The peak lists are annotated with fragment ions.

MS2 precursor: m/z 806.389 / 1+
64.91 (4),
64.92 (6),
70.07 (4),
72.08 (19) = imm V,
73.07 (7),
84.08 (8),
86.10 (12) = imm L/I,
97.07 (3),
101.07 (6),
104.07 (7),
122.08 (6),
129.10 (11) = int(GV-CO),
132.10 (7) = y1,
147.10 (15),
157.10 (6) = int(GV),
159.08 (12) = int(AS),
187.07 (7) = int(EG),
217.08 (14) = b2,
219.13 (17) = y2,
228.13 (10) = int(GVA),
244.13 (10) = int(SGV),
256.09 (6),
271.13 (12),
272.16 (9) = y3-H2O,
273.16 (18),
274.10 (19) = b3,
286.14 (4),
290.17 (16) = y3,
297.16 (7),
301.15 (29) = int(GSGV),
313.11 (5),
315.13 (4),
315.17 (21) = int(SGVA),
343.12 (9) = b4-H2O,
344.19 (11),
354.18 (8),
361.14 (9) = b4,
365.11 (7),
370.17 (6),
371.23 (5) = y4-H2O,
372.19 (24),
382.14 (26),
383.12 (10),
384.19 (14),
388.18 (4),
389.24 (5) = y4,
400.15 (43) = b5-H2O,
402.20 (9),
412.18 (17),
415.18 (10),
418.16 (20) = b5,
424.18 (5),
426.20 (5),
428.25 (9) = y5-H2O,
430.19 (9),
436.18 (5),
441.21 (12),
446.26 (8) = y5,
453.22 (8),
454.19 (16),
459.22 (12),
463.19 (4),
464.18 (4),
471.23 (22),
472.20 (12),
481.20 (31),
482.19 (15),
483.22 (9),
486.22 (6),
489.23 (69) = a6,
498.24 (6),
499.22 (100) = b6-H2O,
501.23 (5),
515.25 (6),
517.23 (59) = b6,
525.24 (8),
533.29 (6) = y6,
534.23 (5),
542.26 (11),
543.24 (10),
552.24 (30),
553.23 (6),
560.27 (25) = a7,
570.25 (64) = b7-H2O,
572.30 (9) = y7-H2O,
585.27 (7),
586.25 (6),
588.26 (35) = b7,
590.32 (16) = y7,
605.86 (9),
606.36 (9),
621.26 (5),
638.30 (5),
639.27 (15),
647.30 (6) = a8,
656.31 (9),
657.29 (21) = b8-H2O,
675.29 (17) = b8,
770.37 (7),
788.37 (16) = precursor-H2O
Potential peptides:
  SEGSGVASL [99%]
PTMs: none
Share of listed intensity explained: 56%
Bonds covered: 7 of 8
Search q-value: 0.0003
From protein: Rho GTPase-activating protein 30 (ARHGAP30, Q7Z6I6)
Species: Homo sapiens
Neutral mass: 805.382 Da
Residues whose order the peaks leave open: S1-E2

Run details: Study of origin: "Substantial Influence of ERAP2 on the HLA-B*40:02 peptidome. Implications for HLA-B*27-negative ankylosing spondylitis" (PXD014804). The sample material stems from Homo sapiens. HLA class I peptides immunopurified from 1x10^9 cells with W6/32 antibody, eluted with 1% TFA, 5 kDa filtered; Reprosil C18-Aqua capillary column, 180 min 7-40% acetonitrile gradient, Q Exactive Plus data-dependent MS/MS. Undigested sample; no protease applied. Acquired with HCD fragmentation.